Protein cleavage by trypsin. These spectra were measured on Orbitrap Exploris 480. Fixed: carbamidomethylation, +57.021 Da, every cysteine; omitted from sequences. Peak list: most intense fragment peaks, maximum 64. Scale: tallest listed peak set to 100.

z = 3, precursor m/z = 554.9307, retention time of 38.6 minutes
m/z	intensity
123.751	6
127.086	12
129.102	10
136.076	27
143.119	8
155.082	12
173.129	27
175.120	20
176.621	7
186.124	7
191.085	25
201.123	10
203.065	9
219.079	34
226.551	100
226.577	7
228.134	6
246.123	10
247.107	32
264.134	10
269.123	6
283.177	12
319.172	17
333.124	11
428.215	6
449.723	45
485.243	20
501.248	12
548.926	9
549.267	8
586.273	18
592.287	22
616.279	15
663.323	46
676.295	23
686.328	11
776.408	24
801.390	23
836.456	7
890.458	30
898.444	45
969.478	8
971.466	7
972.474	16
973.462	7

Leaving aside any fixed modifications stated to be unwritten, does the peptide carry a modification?
No, there is none to report.

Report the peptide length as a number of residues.
Its length is 14 residues.

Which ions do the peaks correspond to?
ion	m/z
y1	175.12
y3	501.25
y4	616.28
y6	801.39
y7	898.44
y7^2+	449.72
y8	969.48
y8^2+	485.24
y10^2+	586.27
y12^2+	686.33
b6-18	676.30
a2	264.13
prec-18^3+	548.93
internal PGK	283.18
immonium Y	136.08

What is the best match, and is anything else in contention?
QYSLSDAPGKDYYR
Match confidence: 0.99

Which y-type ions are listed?
y1, y3, y4, y6, y7, y8, y10 and y12.

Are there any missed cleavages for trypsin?
The missed-cleavage count is 1, with no cut after K10.

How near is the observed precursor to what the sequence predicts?
A theoretical m/z of 554.9301 puts the error at +1.0 ppm.